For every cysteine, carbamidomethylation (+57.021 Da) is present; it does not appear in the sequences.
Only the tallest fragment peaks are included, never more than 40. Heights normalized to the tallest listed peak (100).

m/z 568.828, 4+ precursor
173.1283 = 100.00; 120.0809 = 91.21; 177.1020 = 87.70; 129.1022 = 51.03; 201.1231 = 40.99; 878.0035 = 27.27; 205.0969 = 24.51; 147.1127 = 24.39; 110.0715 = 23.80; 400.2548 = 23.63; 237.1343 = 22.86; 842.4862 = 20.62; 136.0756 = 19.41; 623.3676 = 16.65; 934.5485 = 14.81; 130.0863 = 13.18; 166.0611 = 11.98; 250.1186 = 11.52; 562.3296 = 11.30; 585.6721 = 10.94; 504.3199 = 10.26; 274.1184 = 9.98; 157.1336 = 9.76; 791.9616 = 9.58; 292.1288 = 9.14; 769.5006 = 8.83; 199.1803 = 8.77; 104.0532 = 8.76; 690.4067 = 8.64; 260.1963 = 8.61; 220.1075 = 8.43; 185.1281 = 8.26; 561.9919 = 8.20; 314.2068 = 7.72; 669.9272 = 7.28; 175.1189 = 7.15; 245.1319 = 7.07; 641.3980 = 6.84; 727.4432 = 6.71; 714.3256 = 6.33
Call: GFSLLATEDKEALKKQLPGVK (secure, 99%)
Modifications: none
Calculated mass: 2271.2838 Da
Intensity explained: 80%
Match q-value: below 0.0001
Species: Homo sapiens
Observed mass: 2271.283 Da
Residues the ladder does not order: G1-F2, K10-K14, Q16-L17, P18-V20
Fragment matches: y1+ 147.11; y4+ 400.25; y6+ 641.40; y7+ 769.50; y12++ 669.93; y13++ 727.44; y14++ 791.96; y15++ 842.49; y15+++ 561.99; y16++ 878.00; y16+++ 585.67; y17++ 934.55; y17+++ 623.37; b2+ 205.10; b3+ 292.13; y1-H2O+ 129.10; y1-NH3+ 130.09; b3-H2O+ 274.12; a2+ 177.10; int. LA-CO 157.13; int. SL-CO 173.13; int. LA 185.13; int. SL 201.12; int. SLL 314.21; Imm-F 120.08; y15+++ iso1 562.33

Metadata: The sample was sourced from Homo sapiens. The study examines PRMT5, a symmetric arginine dimethyltransferase, and its interacting nuclear and mitochondrial proteins in human cells, and evaluates arginine methylation of these partners. Sample conditions: treatment: untreated. Protein digestion was performed with trypsin. Precursors were fragmented using HCD; instrument: Orbitrap Exploris 240.